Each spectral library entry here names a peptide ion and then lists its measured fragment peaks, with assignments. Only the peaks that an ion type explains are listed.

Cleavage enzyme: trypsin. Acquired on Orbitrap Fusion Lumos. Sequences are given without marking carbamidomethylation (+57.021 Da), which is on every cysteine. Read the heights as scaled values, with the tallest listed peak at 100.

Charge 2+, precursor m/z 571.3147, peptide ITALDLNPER
102.05 ... 1 (imm(E))
145.10 ... 5 (int(TA-CO))
157.13 ... 6 (int(AL-CO))
173.09 ... 8 (int(TA))
175.12 ... 10 (y1)
185.13 ... 3 (int(AL))
187.14 ... 30 (a2)
197.13 ... 29 (b2-H2O)
201.12 ... 1 (int(LD-CO))
215.14 ... 19 (b2)
229.12 ... 2 (int(LD))
268.17 ... 32 (b3-H2O)
286.18 ... 6 (b3)
300.16 ... 6 (int(ALD))
343.16 ... 1 (int(DLN))
384.19 ... 10 (y3-NH3)
401.21 ... 24 (y3)
496.28 ... 2 (b5-H2O)
498.23 ... 4 (y4-NH3)
514.29 ... 2 (b5)
515.26 ... 19 (y4)
628.34 ... 45 (y5)
726.34 ... 2 (y6-NH3)
743.37 ... 70 (y6)
856.45 ... 49 (y7)
910.46 ... 1 (y8-NH3)
927.49 ... 100 (y8)
1010.52 ... 3 (y9-H2O)
1028.53 ... 44 (y9)
Conf.: confident